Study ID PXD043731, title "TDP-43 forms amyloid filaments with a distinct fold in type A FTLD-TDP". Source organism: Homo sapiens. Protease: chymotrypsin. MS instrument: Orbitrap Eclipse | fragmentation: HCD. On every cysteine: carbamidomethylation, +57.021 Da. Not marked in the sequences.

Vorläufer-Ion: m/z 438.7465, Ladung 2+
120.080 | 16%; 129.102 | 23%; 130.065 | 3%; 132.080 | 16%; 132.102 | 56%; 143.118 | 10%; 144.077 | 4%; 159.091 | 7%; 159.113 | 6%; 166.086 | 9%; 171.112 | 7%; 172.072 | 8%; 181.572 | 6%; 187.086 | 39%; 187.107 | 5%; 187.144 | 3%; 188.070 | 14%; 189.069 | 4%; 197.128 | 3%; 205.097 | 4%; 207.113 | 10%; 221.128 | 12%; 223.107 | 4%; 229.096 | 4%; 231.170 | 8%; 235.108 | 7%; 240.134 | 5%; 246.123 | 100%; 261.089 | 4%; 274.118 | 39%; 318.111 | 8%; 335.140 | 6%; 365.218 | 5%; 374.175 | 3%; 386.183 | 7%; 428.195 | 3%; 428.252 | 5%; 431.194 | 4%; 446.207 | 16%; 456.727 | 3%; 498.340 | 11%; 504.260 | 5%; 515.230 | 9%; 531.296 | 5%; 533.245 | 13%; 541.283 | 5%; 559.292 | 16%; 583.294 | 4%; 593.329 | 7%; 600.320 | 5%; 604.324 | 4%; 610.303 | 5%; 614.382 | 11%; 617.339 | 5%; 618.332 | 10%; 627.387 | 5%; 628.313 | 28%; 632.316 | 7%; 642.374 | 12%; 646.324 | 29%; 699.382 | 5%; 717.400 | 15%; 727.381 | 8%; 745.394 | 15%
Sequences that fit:
  KGMELSVL (firm)
Theoretical neutral mass: 875.4786 Da
Share of listed intensity explained: 31%
Cleavages seen: 4 of 7
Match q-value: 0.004
Taxon: Homo sapiens
Precursor neutral mass: 875.478 Da
Order not fixed by the main ion series: K1-E4
Ions assigned:
120.080 | 16% (none); 129.102 | 23% (none); 130.065 | 3% (none); 132.080 | 16% (none); 132.102 | 56% (y1+); 143.118 | 10% (none); 144.077 | 4% (none); 159.091 | 7% (none); 159.113 | 6% (none); 166.086 | 9% (none); 171.112 | 7% (none); 172.072 | 8% (none); 181.572 | 6% (none); 187.086 | 39% (none); 187.107 | 5% (none); 187.144 | 3% (none); 188.070 | 14% (none); 189.069 | 4% (none); 197.128 | 3% (none); 205.097 | 4% (none); 207.113 | 10% (none); 221.128 | 12% (none); 223.107 | 4% (none); 229.096 | 4% (none); 231.170 | 8% (y2+); 235.108 | 7% (none); 240.134 | 5% (none); 246.123 | 100% (none); 261.089 | 4% (none); 274.118 | 39% (none); 318.111 | 8% (int GME); 335.140 | 6% (none); 365.218 | 5% (none); 374.175 | 3% (int MEL); 386.183 | 7% (none); 428.195 | 3% (b4-H2O+); 428.252 | 5% (none); 431.194 | 4% (int GMEL); 446.207 | 16% (b4+); 456.727 | 3% (none); 498.340 | 11% (none); 504.260 | 5% (none); 515.230 | 9% (none); 531.296 | 5% (a5+); 533.245 | 13% (none); 541.283 | 5% (b5-H2O+); 559.292 | 16% (b5+); 583.294 | 4% (none); 593.329 | 7% (none); 600.320 | 5% (none); 604.324 | 4% (none); 610.303 | 5% (none); 614.382 | 11% (none); 617.339 | 5% (none); 618.332 | 10% (a6+); 627.387 | 5% (none); 628.313 | 28% (b6-H2O+); 632.316 | 7% (none); 642.374 | 12% (none); 646.324 | 29% (b6+); 699.382 | 5% (none); 717.400 | 15% (a7+); 727.381 | 8% (b7-H2O+); 745.394 | 15% (b7+)